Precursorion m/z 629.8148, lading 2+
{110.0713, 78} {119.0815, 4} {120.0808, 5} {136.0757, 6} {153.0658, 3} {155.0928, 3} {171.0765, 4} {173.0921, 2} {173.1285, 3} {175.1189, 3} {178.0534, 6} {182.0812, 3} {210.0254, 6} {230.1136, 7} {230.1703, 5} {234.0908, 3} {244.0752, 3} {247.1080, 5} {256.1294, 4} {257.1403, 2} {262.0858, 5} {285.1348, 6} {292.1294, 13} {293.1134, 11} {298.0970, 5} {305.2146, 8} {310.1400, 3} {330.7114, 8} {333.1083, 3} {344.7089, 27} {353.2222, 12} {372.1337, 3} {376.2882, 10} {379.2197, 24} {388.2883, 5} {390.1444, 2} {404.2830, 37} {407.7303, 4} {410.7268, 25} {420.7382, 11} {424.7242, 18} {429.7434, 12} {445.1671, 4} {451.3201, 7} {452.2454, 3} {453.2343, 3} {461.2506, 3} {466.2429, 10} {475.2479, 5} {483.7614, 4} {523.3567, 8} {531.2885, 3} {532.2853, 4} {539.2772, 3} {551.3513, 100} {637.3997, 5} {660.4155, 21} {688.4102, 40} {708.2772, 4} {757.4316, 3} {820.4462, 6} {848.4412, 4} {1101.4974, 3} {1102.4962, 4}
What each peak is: 551.3513 (b2) | 110.0713 (immonium H) | 688.4102 (b3) | 404.2830 (b1) | 660.4155 (a3) | 424.7242 (b4²⁺) | 292.1294 (y2-H2O) | 293.1134 (y2-NH3) | 466.2429 (b5-H2O²⁺) | 376.2882 (a1) | 305.2146 (intact tag) | 523.3567 (a2) | 230.1136 (int TQ) | 136.0757 (immonium Y) | 820.4462 (a4) | 285.1348 (int FH) | 120.0808 (immonium F) | 262.0858 (int C[Carbamidomethyl]T) | 298.0970 (int HC[Carbamidomethyl]) | 475.2479 (b5²⁺) | 445.1671 (int FHC[Carbamidomethyl]) | 708.2772 (y5) | 848.4412 (b4) | 182.0812 (y1) | 234.0908 (int C[Carbamidomethyl]T-CO) | 244.0752 (int C[Carbamidomethyl]T-H2O) | 372.1337 (int C[Carbamidomethyl]TQ-H2O) | 310.1400 (y2) | 539.2772 (b6²⁺) | 257.1403 (int FH-CO) | 390.1444 (int C[Carbamidomethyl]TQ)
Candidate peptides:
* [TMTpro]-VFHC[Carbamidomethyl]TQY (prob. 0.95)
PTMs: a TMTpro tag on the N-terminus and carbamidomethylation on C4; Calculated mass: 1257.6137 Da; Precursor error: +1.1 ppm; Specificity: one end was not made by the enzyme; Order taken from the database: none

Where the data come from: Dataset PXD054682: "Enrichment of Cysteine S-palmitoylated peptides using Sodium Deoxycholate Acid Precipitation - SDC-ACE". Organisms in this study: Acyrthosiphon pisum and Mus musculus. The study introduces SDC-ACE, an enrichment method for S-palmitoylated peptides based on their co-precipitation with sodium deoxycholate under acidic conditions. It is applied to mouse brain, to six mouse tissues compared by TMTpro labelling, and to brains of diabetic db/db mice versus wild type. The sample: material: tissue membrane protein fraction (pooled TMT mix of six tissues); tmt channels: kidney, heart, brain, liver, brown adipose tissue, white adipose tissue (2 replicates each), tissue mixture; extract: SDC-ACE enriched de-palmitoylated peptides; method: TMTpro labelling, high pH RP fractionation, Orbitrap Exploris 480, HCD; fraction: high pH fraction 04. Digestion was done with trypsin. Frag. method: HCD.